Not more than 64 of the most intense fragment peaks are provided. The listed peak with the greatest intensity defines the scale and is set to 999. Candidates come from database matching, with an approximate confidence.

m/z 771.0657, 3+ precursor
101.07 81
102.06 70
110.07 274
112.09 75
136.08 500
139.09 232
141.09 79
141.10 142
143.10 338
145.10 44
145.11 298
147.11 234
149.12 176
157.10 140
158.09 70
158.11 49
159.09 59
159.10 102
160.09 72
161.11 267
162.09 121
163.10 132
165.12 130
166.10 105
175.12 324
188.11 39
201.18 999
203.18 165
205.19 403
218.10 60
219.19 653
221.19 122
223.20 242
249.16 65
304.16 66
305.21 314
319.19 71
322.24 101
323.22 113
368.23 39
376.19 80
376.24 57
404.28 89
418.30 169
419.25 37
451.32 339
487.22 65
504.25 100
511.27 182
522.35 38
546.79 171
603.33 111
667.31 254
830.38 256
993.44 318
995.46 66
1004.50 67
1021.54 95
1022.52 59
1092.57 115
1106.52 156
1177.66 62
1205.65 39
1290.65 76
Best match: [iTRAQ8plex]-NRPSFDAILYYYQSGGR
Match probability: 99%
Competing matches: none in contention
PTMs: an iTRAQ 8-plex tag on the N-terminus
Formula: C98[13C]7H155N28[15N]O30
Monoisotopic mass: 2310.1700 Da
Intensity explained: 34%
Bond coverage: 10 of 16
Peak annotations:
175.12 → y1
376.19 → y4
504.25 → y5
667.31 → y6
830.38 → y7
993.44 → y8
1106.52 → y9
1290.65 → y11
419.25 → b1
1021.54 → b6
511.27 → b6(2+)
1092.57 → b7
546.79 → b7(2+)
1205.65 → b8
603.33 → b8(2+)
158.09 → y1-17
487.22 → y5-17
1004.50 → b6-17
1177.66 → a8
101.07 → Imm-Q
112.09 → Imm-R-17
136.08 → Imm-Y
305.21 → intact tag

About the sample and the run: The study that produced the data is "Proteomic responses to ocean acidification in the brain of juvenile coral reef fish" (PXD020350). The sample analysed here came from Acanthochromis polyacanthus. Whole brain proteins from AllPrep flow-through, acetone precipitated, urea lysis, trypsin digestion, Sep-Pak desalting, iTRAQ 8-plex labelling of pooled samples, SCX fractionation into 15 fractions, nanoLC-MS/MS on Q Exactive HF, positive mode, top-10 HCD, three technical replicates. Sample details: material: whole brain; time: juvenile, 5 weeks old; extract: protein, tryptic peptides, SCX fractionated; mixed channels: control and elevated CO2 (short-term, long-term, inter-generational) for sensitive and tolerant parental phenotypes. The sample was digested using trypsin. The measurements were made on Q Exactive HF.